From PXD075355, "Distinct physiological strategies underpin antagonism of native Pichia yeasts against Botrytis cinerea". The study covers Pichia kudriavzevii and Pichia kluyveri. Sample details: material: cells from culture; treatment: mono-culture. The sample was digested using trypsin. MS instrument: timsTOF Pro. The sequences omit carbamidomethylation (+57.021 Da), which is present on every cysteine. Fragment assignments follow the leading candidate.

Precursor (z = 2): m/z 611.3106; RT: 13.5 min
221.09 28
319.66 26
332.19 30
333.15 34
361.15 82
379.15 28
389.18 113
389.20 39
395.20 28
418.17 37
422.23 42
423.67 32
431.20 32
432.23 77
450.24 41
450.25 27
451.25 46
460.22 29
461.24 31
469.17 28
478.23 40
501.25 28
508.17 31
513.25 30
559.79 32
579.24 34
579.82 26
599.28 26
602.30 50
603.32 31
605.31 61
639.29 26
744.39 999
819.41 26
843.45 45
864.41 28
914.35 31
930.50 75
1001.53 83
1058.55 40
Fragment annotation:
b2: 221.09
b4-18: 361.15
b4: 379.15
y8^2: 422.23
a5: 450.24
b5-18: 460.22
y4: 461.24
b5: 478.23
precursor-18^2: 602.30
y7: 744.39
y8: 843.45
y9: 930.50
y10: 1001.53
y11: 1058.55
Interpretation: YGASVPSVENAK [secure, 99%]
Formula: C53H84N14O19; Calculated monoisotopic mass: 1220.6037 Da; Intensity explained: 63%; From protein: glucan 1,3-beta-glucosidase (BOH78_2598, A0A099P0V1); Position in protein: 241-252; Species: Pichia kudriavzevii; Specificity: one end was not made by the enzyme